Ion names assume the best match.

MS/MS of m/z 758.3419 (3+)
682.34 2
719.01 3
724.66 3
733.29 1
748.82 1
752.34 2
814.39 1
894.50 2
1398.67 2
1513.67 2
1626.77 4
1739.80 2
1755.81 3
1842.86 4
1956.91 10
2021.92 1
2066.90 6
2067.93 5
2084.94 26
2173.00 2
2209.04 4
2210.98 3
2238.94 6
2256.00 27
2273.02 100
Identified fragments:
| m/z | ion |
|---|---|
| 682.34 | y5 |
| 894.50 | y7 +LV |
| 1398.67 | y11 |
| 1513.67 | y12 +N[Deamidated] |
| 1626.77 | y13 +L |
| 1755.81 | y14 +E |
| 1842.86 | y15 +S |
| 1956.91 | y16 +N |
| 2084.94 | y17 +Q |
| 724.66 | y18³⁺ +S |
| 2066.90 | y17-H2O |
| 2067.93 | y17-NH3 |
| 752.34 | p-H2O³⁺ |
| 2273.02 | p |
Shortlist:
* TSQNSELN[Deamidated]NM[Oxidation]QDLVEDYKK | 75%
* TSQNSELNN[Deamidated]M[Oxidation]QDLVEDYKK | 10%
* TSQNSELNNM[Oxidation]Q[Deamidated]DLVEDYKK | 10%
Species: Homo sapiens
Observed mass: 2272.004 Da

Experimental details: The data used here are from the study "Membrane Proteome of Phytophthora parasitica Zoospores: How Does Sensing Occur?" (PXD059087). Sample: Phytophthora nicotianae. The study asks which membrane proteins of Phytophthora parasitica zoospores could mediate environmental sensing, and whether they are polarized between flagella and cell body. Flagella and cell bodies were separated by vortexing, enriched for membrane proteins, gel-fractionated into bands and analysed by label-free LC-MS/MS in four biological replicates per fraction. Sample conditions: material: zoospore cell body membrane fraction; time: zoospore stage; medium: V8 liquid medium, then 2% water agar for 7 days, zoospores released in water; extract: membrane-enriched (Mem-PER), SDS-PAGE gel band in-gel tryptic digest. Digestion: trypsin. Instrument | timsTOF Pro.